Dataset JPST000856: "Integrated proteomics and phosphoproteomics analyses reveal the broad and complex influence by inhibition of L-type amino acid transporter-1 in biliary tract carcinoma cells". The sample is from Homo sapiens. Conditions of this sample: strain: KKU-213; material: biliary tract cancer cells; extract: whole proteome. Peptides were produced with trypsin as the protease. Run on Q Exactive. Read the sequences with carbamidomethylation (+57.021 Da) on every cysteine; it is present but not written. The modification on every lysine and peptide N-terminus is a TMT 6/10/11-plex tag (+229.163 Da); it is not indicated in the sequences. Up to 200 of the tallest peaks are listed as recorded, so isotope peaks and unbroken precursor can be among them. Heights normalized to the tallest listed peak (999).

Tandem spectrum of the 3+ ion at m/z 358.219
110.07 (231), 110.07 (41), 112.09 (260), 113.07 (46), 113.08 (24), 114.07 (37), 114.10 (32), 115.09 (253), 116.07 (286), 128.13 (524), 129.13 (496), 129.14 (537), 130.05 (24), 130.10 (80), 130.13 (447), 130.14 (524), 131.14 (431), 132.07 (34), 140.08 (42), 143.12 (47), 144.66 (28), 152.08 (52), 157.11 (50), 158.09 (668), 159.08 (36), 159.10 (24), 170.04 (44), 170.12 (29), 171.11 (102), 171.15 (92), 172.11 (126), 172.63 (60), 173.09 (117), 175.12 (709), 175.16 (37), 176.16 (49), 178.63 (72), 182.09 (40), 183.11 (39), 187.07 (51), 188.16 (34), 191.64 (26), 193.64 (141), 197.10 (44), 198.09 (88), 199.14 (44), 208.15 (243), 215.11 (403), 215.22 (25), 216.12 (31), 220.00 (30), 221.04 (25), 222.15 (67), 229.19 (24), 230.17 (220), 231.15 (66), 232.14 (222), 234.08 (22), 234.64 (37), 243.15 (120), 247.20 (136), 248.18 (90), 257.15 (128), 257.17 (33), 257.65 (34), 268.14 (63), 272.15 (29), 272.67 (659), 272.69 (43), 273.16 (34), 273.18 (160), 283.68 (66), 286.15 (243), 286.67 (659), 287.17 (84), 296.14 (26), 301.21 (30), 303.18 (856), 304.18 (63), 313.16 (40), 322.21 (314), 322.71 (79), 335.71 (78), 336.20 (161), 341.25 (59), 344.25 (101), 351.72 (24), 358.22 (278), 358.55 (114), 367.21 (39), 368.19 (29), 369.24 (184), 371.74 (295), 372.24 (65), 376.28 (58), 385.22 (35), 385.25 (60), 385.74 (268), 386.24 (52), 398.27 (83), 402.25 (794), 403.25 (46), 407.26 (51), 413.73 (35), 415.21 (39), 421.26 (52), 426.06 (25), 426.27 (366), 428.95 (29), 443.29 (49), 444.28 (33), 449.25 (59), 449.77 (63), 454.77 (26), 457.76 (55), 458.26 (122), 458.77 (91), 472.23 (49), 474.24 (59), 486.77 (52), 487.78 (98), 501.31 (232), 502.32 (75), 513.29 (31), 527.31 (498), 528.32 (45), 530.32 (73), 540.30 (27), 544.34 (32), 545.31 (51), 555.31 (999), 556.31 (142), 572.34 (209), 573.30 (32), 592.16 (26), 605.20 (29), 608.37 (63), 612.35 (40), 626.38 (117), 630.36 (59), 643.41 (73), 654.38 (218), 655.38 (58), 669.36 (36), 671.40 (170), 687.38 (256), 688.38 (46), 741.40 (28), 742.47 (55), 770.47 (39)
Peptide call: RGEVVAGR (prob. 99%)
PTMs: only the fixed ones
Molecular formula: C42[13C]4H82N15[15N]O13
Explained intensity: 64%
Cleavages seen: 7 of 7
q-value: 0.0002
From protein: 2-oxoglutarate and iron-dependent oxygenase domain-containing protein 3 (OGFOD3, Q6PK18)
Position in protein: 77-84
Protein's organism: Homo sapiens
Precursor neutral mass: 1071.635 Da
Residues whose order the peaks leave open: none
Annotation: 112.09 -> R-NH3 immonium, 128.13 -> reporter ion, 129.13 -> reporter ion, 129.14 -> reporter ion, 130.13 -> reporter ion, 130.14 -> reporter ion, 131.14 -> reporter ion, 143.12 -> internal VA-CO, 157.11 -> y1-H2O, 158.09 -> y1-NH3, 159.08 -> internal GE-CO, 159.10 -> y1-NH3 13C, 171.11 -> internal VA, 171.15 -> internal VV-CO, 175.12 -> y1, 187.07 -> internal GE, 193.64 -> b1^2+, 199.14 -> internal VV, 215.11 -> y2-NH3, 216.12 -> y2-NH3 13C, 222.15 -> b2^2+, 230.17 -> intact tag, 232.14 -> y2, 286.15 -> y3-NH3, 286.67 -> b3^2+, 287.17 -> b3^2+ 13C, 303.18 -> y3, 304.18 -> y3 13C, 336.20 -> b4^2+, 358.22 -> p^3+, 358.55 -> p^3+ 13C, 385.22 -> y4-NH3, 385.74 -> b5^2+, 386.24 -> b5^2+ 13C, 402.25 -> y4, 403.25 -> y4 13C, 421.26 -> b6^2+, 426.27 -> b2-NH3, 443.29 -> b2, 449.77 -> b7^2+, 501.31 -> y5, 502.32 -> y5 13C, 544.34 -> a3, 555.31 -> b3-NH3, 556.31 -> b3-NH3 13C, 572.34 -> b3, 612.35 -> y6-H2O, 630.36 -> y6, 643.41 -> a4, 654.38 -> b4-NH3, 655.38 -> b4-NH3 13C, 669.36 -> y7-H2O, 671.40 -> b4, 687.38 -> y7, 688.38 -> y7 13C, 742.47 -> a5, 770.47 -> b5